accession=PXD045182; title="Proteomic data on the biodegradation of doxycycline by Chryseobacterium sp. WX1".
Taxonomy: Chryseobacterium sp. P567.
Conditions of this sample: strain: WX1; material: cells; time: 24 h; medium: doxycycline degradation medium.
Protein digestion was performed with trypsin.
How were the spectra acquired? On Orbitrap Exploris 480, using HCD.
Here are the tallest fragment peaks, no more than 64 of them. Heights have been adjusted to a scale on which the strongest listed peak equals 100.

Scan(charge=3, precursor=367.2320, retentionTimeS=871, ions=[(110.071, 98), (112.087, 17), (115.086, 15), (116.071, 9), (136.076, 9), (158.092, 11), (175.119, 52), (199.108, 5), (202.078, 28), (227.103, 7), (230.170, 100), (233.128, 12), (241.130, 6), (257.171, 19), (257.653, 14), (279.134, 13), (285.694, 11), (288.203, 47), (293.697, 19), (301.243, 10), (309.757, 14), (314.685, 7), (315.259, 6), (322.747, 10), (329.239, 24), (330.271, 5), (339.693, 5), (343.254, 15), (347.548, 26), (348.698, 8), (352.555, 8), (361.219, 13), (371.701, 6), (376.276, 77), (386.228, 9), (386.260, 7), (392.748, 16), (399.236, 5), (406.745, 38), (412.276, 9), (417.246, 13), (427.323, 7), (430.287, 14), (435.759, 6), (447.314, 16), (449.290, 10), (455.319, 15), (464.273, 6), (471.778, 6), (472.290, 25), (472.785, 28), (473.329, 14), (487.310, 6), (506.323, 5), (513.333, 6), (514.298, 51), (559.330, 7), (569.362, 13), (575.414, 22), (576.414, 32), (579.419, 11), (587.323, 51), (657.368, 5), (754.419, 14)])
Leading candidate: [TMT6plex]-VTRPEIR
Certainty: 98%
Calculated mass: 1098.6712 Da
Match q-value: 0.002
Precursor neutral mass: 1098.674 Da
Fragment ions: 112.087 (Imm-R-17), 158.092 (y1-17), 175.119 (y1), 230.170 (cleaved tag), 257.653 (y4^2+), 288.203 (y2), 293.697 (b3^2+), 301.243 (a1), 329.239 (b1), 386.228 (y6^2+), 399.236 (y3-18), 406.745 (b5^2+), 412.276 (b2-18), 417.246 (y3), 430.287 (b2), 514.298 (y4), 569.362 (b3-17), 754.419 (y6-17)